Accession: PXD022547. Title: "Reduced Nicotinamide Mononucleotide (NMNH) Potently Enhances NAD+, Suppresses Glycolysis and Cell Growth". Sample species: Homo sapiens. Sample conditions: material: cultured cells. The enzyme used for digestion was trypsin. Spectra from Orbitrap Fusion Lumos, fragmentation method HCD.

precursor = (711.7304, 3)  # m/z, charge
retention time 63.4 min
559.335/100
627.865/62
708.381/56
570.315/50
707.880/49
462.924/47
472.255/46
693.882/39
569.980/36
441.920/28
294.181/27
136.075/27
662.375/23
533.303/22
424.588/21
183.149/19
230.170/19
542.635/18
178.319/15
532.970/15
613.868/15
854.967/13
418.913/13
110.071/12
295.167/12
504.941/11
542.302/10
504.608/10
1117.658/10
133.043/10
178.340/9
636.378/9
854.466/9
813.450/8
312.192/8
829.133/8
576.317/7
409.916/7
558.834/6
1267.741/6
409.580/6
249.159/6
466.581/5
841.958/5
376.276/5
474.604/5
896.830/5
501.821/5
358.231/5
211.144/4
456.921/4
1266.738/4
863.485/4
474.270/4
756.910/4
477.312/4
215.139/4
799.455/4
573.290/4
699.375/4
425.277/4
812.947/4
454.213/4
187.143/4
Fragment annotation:
110.071,H immonium
133.043,C(cam) immonium
136.075,Y immonium
230.170,tag ion
294.181,internal PIT-H2O
295.167,y2+
312.192,internal PIT
425.277,internal PITL
501.821,b6++
559.335,b7++
627.865,b8++
699.375,b9-NH3++
707.880,b9++
708.381,b9++ isotope
812.947,b11++
854.466,b12-H2O++
854.967,b12-NH3++
1117.658,b7+
Sequence: [TMT6plex]-SK[TMT6plex]ALGSDHC[Carbamidomethyl]PITLYL (almost certain, 99%)
PTMs: a TMT 6/10/11-plex tag on the N-terminus, a TMT 6/10/11-plex tag on K2 and carbamidomethylation on C9; Elemental formula: C90[13C]8H159N21[15N]2O27S; Mass error: -0.6 ppm; Share of listed intensity explained: 42%; Species: Homo sapiens; Neutral mass: 2132.169 Da; Cleavage: one end was not made by the enzyme; Order taken from the database: S1-S6, P10-I11, T12-L13, Y14-L15